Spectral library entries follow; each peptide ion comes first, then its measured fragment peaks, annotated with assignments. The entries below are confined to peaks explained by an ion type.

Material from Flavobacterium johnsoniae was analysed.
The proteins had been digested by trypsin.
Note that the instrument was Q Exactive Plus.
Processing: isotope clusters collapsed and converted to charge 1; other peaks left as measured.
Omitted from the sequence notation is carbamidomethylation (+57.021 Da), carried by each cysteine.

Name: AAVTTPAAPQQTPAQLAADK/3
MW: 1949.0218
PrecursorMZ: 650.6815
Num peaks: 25
141.102 6 int(PA-CO)
143.082 9 b2
147.113 9 y1
169.097 13 int(PA)
201.123 7 int(VT)
226.118 20 int(PQ)
240.134 16 int(PAA)
242.150 13 b3
262.139 5 y2
297.155 9 int(APQ)
327.166 7 int(QTP)
333.176 8 y3
343.197 6 b4
354.176 16 int(PQQ)
404.213 6 y4
426.233 15 b5-H2O
517.298 7 y5
716.391 5 y7
813.445 100 y8
914.494 23 y9
1025.522 13 y10-NH3
1042.548 9 y10
1249.645 23 y12-H2O
1267.662 49 y12
1506.785 12 y15
Confidence: confident